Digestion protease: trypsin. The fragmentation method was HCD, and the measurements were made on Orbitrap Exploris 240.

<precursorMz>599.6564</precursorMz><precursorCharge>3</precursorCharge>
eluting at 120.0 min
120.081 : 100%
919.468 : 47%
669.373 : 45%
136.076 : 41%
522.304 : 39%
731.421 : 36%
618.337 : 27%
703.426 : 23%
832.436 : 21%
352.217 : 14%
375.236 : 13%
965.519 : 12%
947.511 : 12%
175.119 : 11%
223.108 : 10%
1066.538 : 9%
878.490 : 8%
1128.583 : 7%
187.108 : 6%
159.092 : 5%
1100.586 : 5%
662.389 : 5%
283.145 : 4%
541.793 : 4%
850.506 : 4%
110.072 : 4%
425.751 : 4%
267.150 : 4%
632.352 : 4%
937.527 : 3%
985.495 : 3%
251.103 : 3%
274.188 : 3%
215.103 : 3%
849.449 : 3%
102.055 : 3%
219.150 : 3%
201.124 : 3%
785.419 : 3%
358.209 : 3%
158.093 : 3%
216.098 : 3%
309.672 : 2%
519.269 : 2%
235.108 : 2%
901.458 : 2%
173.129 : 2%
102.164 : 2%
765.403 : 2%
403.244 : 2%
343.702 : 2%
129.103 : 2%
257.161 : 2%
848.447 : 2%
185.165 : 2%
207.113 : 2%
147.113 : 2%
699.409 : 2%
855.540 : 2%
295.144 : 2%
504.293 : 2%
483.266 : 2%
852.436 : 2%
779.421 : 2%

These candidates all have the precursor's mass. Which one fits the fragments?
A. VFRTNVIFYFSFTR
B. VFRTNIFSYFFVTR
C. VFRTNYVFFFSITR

The answer is B, VFRTNIFSYFFVTR. Matched b and y ions by option: 6 for A, 17 for B and 6 for C.

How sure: 0.95
Peaks accounted for: {"imm(F)": 120.081, "y7": 919.468, "y5": 669.373, "imm(Y)": 136.076, "y4": 522.304, "b6": 731.421, "b5": 618.337, "a6": 703.426, "y6": 832.436, "y3": 375.236, "b8": 965.519, "b8-H2O": 947.511, "y1": 175.119, "int. SY-CO": 223.108, "y8": 1066.538, "b7": 878.490, "b9": 1128.583, "a9": 1100.586, "int. FF-CO": 267.150, "a8": 937.527, "int. SY": 251.103, "y13^2": 849.449, "a2": 219.150, "int. VT": 201.124, "y3-NH3": 358.209, "y1-NH3": 158.093, "int. TN": 216.098, "b5^2": 309.672, "int. FRTN": 519.269, "int. FS": 235.108, "y7-H2O": 901.458, "int. VT-CO": 173.129, "b3": 403.244, "int. FS-CO": 207.113, "int. FF": 295.144, "b4": 504.293, "b8^2": 483.266}